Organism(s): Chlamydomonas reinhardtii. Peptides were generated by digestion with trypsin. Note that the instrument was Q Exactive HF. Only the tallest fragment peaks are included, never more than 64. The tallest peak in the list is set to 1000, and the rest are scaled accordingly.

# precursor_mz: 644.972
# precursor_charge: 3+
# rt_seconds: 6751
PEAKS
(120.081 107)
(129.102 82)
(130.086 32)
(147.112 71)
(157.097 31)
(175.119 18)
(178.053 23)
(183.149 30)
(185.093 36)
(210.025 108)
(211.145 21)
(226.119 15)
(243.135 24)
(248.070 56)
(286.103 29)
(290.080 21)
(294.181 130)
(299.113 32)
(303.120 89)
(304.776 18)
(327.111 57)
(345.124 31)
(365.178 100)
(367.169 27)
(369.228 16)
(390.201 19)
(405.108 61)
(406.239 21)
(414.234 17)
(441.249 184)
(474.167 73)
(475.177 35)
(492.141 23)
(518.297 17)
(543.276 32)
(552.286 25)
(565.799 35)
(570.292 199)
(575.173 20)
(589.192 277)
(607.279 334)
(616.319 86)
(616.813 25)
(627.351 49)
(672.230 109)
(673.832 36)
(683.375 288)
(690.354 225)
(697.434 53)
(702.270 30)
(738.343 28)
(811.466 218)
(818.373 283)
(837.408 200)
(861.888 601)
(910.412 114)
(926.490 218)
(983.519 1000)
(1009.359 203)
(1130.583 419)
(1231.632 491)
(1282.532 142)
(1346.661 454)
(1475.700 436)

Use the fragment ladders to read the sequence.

The precursor is at m/z 644.972, its charge is 3+, and its neutral mass is 1931.894 Da.

y series, reading in from the C-terminus, initial value water plus a proton (19.018):
y1 147.112: +128.094 = K
y2 294.181: +147.069 = F
y3 441.249: +147.068 = F
y4 570.292: +129.043 = E
y5 683.375: +113.083 = L/I
y6 811.466: +128.091 = K
y7 926.490: +115.024 = D
y8 983.519: +57.029 = G
y9 1130.583: +147.064 = F
y10 1231.632: +101.049 = T
y11 1346.661: +115.029 = D
y12 1475.700: +129.039 = E
What remains between the final y ion and the whole peptide (MH+)? 457.20 = a stretch that the mass alone does not identify

Starting from a proton (1.007), the b series reads from the N-terminus:
b2 211.145: +210.138 = a gap that could be L/I + P
b? 702.270: +491.125 = a stretch that the mass alone does not identify

Given the precursor mass, the b ion at 211.145 and the y ion at 1475.700 break bonds that are 247.06 apart: a gap that could be C(+57.02) + S

What the steps support is <gap 210.138><gap 247.06>EDTFGDKLEFFK; they leave the rest open. L = Leu or Ile.

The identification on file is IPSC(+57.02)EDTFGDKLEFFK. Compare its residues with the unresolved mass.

IP accounts for the 210.138 gap (calc. 210.137).
SC(+57.02) accounts for the 247.06 gap (calc. 247.063).
The whole peptide comes to 1931.898 Da, against 1931.894 measured.

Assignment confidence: firm, 99%
Matched peaks: 147.112 y1, 294.181 y2, 441.249 y3, 570.292 y4, 683.375 y5, 811.466 y6, 406.239 y6^2+, 926.490 y7, 983.519 y8, 1130.583 y9, 565.799 y9^2+, 1231.632 y10, 616.319 y10^2+, 1346.661 y11, 673.832 y11^2+, 1475.700 y12, 818.373 y13^2+, 861.888 y14^2+, 910.412 y15^2+, 607.279 y15^3+, 211.145 b2, 702.270 b6, 129.102 y1-H2O, 130.086 y1-NH3, 552.286 y4-H2O, 183.149 a2, 157.097 internal-PS-CO, 185.093 internal-PS, 243.135 internal-LE, 248.070 internal-SC(+57.02), 290.080 internal-C(+57.02)E, 327.111 internal-PSC(+57.02)-H2O, 345.124 internal-PSC(+57.02), 390.201 internal-LEF, 405.108 internal-C(+57.02)ED, 414.234 internal-GDKL, 474.167 internal-PSC(+57.02)E, 492.141 internal-SC(+57.02)ED, 518.297 internal-KLEF, 589.192 internal-PSC(+57.02)ED, 120.081 immonium F